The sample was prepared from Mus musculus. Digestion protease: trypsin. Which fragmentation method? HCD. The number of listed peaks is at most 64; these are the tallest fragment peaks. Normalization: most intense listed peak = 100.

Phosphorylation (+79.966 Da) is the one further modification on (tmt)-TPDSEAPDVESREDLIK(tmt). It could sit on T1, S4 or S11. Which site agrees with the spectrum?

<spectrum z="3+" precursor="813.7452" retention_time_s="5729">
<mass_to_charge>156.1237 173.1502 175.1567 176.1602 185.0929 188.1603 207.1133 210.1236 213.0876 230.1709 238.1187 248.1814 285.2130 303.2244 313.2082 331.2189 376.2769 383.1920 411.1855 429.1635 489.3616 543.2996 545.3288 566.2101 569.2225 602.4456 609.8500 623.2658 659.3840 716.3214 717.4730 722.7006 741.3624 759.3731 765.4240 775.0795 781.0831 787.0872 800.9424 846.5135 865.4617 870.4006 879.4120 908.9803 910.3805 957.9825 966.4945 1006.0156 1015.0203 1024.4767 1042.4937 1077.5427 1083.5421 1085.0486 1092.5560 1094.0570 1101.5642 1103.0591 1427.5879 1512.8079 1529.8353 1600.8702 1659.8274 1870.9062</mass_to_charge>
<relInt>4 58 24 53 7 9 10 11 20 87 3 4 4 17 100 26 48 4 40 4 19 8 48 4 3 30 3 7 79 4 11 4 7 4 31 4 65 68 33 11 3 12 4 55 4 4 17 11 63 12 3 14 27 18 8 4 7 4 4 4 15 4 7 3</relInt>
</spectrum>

A modification at T1 accounts for b1 at 411.1855, y14++ at 908.9803 and y16++ at 1015.0203, whereas one at S4 does not. The evidence from y9++ at 659.3840, y14++ at 908.9803 and y16++ at 1015.0203 fits T1 and not S11. The modified residue is T1: (tmt)-T(ph)PDSEAPDVESREDLIK(tmt).

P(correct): 90%
Also possible: (tmt)-TPDS(ph)EAPDVESREDLIK(tmt) [5%]
Assignments for the leading candidate:
185.0929	PD-CO internal
213.0876	PD internal
230.1709	whole tag
376.2769	y1
383.1920	a1
411.1855	b1
429.1635	PDSE internal
489.3616	y2
545.3288	y7++
602.4456	y3
609.8500	y8++
623.2658	b3
659.3840	y9++
717.4730	y4
741.3624	b5-H3PO4
765.4240	y11++
781.0831	parent-H3PO4+++
800.9424	y12++
846.5135	y5
865.4617	y13++
870.4006	b14-H3PO4++
908.9803	y14++
910.3805	b6
957.9825	y15-NH3++
966.4945	y15++
1006.0156	y16-H2O++
1015.0203	y16++
1024.4767	b8-H3PO4
1512.8079	y11-NH3
1529.8353	y11
1600.8702	y12